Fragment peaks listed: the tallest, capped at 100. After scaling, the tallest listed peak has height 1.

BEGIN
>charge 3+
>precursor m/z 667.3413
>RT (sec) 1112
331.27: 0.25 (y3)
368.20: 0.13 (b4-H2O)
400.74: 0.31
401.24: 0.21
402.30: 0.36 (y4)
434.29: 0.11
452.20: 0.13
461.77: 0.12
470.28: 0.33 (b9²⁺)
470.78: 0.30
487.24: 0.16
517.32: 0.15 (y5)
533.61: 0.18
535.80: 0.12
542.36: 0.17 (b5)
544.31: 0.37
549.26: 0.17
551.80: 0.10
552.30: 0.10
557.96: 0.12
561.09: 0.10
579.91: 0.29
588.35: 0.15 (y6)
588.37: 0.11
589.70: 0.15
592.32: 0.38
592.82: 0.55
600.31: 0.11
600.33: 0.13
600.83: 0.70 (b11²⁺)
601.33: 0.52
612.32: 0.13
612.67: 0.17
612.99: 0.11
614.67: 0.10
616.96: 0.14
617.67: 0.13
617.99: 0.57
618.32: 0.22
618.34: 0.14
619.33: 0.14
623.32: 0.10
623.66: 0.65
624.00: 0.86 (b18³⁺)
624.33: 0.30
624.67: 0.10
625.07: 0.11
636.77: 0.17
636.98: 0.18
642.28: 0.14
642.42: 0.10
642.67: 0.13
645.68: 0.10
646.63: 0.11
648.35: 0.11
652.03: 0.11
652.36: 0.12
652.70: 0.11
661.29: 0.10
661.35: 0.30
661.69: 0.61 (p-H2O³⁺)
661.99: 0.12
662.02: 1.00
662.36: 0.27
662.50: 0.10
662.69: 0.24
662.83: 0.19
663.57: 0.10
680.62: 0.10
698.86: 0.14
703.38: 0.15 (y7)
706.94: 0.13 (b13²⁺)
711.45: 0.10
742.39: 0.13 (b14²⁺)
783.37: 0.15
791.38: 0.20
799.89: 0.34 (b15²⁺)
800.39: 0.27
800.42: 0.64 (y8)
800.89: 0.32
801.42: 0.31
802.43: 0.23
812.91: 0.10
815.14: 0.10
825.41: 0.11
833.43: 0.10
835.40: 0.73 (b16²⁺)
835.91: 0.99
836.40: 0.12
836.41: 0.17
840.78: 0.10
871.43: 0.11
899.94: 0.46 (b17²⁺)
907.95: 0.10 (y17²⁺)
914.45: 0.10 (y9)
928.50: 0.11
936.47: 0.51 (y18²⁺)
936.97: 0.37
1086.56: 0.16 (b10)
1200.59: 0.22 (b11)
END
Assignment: KGTVRPANDFNPDADAKAL
Confidence in the match: 99%
Modifications: none; Calculated monoisotopic mass: 1999.0123 Da; Matched intensity: 32%; Cleavages seen: 13 of 18; Protein match: Annexin A6 (ANXA6, P08133); Protein positions: 354-372; Protein's organism: Homo sapiens; Observed mass: 1999.002 Da; Stretches of unproven order: T3-R5, P6-D9

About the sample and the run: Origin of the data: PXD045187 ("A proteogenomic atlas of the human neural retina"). Organism: Homo sapiens. Proteogenomic atlas of the healthy human neural retina, combining long-read RNA sequencing, whole-genome sequencing and shotgun proteomics to find novel transcript and protein isoforms. Neural retina from three donors without visual impairment was digested with several proteases to maximise coverage and searched against a custom database of predicted novel open reading frames. The sample: material: neural retina; clinical group: healthy (no visual impairment). Digest: chymotrypsin. Note that the instrument was timsTOF Pro 2. Low-resolution MS/MS; allow 0.5 m/z on fragment masses.